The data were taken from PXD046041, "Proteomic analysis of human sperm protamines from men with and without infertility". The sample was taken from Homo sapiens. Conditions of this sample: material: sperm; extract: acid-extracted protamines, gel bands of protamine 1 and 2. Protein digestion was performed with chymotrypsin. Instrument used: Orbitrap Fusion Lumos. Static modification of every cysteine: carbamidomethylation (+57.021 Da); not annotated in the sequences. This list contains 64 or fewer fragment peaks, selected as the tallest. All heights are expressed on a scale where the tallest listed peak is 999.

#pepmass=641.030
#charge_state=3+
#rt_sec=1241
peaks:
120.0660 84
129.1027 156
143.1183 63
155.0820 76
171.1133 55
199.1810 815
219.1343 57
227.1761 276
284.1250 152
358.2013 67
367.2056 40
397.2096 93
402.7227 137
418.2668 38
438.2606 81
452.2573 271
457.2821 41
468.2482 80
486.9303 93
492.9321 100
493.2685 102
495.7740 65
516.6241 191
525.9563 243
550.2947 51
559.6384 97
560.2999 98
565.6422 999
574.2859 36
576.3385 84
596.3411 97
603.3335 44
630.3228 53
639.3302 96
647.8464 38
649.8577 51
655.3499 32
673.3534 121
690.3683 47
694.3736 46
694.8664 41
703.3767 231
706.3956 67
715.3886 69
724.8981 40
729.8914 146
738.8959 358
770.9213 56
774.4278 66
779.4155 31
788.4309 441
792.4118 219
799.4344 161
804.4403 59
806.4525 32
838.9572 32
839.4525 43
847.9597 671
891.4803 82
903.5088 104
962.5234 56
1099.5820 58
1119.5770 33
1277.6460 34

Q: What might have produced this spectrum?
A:
  LLPGELAKHAVSEGTKAVT	0.99

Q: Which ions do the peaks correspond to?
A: y1 (120.0660), a2 (199.1810), y2 (219.1343), b2 (227.1761), int. PGE (284.1250), int. LPGE (397.2096), y4 (418.2668), int. PGELA (468.2482), y11^2 (550.2947), y17^3 (565.6422), y6 (576.3385), int. PGELAK (596.3411), y18^3 (603.3335), y13^2 (649.8577), y14^2 (706.3956), y15^2 (770.9213), y8 (792.4118), y16^2 (799.4344), y17-18^2 (838.9572), y17-17^2 (839.4525), y17^2 (847.9597), y9 (891.4803), y10 (962.5234), y11 (1099.5820)